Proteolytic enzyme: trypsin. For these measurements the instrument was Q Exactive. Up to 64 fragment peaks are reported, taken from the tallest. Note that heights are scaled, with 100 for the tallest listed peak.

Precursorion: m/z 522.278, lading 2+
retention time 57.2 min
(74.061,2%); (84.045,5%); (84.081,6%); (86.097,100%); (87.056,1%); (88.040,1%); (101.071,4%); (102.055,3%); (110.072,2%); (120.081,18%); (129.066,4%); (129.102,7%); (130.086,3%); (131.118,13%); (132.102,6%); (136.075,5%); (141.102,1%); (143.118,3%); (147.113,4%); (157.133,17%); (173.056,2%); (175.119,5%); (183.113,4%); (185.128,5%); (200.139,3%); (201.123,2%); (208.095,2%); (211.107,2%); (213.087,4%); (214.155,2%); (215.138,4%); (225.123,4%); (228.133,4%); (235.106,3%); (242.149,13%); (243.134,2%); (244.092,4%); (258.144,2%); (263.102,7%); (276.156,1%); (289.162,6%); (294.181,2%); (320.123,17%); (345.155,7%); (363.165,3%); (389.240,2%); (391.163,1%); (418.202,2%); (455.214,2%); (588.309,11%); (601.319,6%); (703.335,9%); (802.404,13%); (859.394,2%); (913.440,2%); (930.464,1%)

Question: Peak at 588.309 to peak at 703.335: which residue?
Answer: It works out to 115.026, which fits aspartate (D) (residue mass 115.027).

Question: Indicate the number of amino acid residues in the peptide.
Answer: 9 residues long.

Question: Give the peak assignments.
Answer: immonium E-H2O 84.045, immonium L/I 86.097, immonium N 87.056, immonium D 88.040, immonium Q 101.071, immonium E 102.055, int DG 173.056, y1 175.119, int QV-CO 200.139, a2 214.155, int LE-CO 215.138, b2-NH3 225.123, int QV 228.133, b2 242.149, int LE 243.134, int EN 244.092, y2 289.162, y3 418.202, y5 588.309, y6 703.335, y7 802.404, y8-NH3 913.440, y8 930.464

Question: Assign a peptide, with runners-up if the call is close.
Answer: IQVDGLENR [firm]